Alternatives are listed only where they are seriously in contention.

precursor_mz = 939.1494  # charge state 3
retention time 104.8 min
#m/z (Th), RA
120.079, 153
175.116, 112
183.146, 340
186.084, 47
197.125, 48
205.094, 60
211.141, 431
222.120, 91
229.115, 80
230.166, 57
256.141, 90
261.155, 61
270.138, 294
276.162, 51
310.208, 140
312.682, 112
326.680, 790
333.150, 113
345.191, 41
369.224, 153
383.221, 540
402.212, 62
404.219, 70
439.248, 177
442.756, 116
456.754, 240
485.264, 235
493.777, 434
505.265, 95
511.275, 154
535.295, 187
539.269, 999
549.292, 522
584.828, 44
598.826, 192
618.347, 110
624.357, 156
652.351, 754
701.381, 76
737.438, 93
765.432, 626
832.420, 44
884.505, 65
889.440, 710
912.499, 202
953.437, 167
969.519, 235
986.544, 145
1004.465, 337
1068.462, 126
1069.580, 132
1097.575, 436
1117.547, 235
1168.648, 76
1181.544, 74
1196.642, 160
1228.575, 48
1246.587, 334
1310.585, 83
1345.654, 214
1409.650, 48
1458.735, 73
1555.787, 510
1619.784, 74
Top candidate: [TMT6plex]-DGHLLFGQVPLVEIDGM[Oxidation]MLTQTR (50%) / [TMT6plex]-DGHLLFGQVPLVEIDGMM[Oxidation]LTQTR (50%)
Localization is not certain.
Protein's organism: Mus musculus
Fragment ions for the first candidate:
- imm F, 120.079
- y1, 175.116
- internal-PL-CO, 183.146
- internal-GQ, 186.084
- internal-VP, 197.125
- internal-FG, 205.094
- internal-PL, 211.141
- internal-VE, 229.115
- intact tag, 230.166
- internal-LF, 261.155
- b3++, 270.138
- y2, 276.162
- internal-VPL, 310.208
- b4++, 326.680
- internal-FGQ, 333.150
- b1, 345.191
- b5++, 383.221
- b2, 402.212
- y3, 404.219
- internal-PLVE, 439.248
- b6++, 456.754
- b7++, 485.264
- y4, 505.265
- a3, 511.275
- b3, 539.269
- b8++, 549.292
- b9++, 598.826
- y5, 618.347
- a4, 624.357
- b4, 652.351
- a5, 737.438
- b5, 765.432
- y7-CH4SO, 832.420
- a6, 884.505
- y8-CH4SO, 889.440
- b6, 912.499
- y8, 953.437
- b7, 969.519
- y9-CH4SO, 1004.465
- y9, 1068.462
- a8, 1069.580
- b8, 1097.575
- y10-CH4SO, 1117.547
- a9, 1168.648
- y10, 1181.544
- b9, 1196.642
- y11-CH4SO, 1246.587
- y11, 1310.585
- y12-CH4SO, 1345.654
- y12, 1409.650
- y13-CH4SO, 1458.735
- y14-CH4SO, 1555.787
- y14, 1619.784

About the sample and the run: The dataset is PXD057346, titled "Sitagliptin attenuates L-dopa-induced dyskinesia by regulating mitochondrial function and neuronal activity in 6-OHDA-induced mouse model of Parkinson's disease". Sampled organism(s): Mus musculus. The protease here was trypsin. Acquisition details: instrument Orbitrap Exploris 240, fragmentation HCD.